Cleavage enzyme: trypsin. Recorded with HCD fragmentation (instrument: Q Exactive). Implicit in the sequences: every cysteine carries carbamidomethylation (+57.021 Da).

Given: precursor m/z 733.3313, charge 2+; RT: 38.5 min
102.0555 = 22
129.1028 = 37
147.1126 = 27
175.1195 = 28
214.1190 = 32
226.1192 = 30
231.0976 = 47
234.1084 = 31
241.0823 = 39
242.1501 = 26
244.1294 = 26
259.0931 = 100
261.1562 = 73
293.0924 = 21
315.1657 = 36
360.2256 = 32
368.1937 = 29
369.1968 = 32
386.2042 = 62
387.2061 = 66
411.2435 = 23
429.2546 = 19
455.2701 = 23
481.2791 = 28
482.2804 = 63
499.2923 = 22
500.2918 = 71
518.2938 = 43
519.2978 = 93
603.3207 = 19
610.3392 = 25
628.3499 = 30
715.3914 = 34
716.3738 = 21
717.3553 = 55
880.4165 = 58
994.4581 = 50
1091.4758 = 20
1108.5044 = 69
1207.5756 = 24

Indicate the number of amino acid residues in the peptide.
Peptide length = 12 residues.

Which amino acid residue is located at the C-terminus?
K = lysine.

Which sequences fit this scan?
EEVNNYNNEVNK
Assignment confidence: 99%
Runners-up: n/a

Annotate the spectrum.
ion	m/z
y1	147.1126
y2	261.1562
y3	360.2256
y6	717.3553
y7	880.4165
y8	994.4581
y9	1108.5044
y10	1207.5756
b2	259.0931
y1-H2O	129.1028
y2-NH3	244.1294
y9-NH3	1091.4758
b2-H2O	241.0823
a1	102.0555
a2	231.0976
int. VN	214.1190

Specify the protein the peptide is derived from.
DNA-directed RNA polymerase subunit (POLR1A, A0A8V0ZAD3, Gallus gallus), residues 866 to 877.

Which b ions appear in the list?
b2.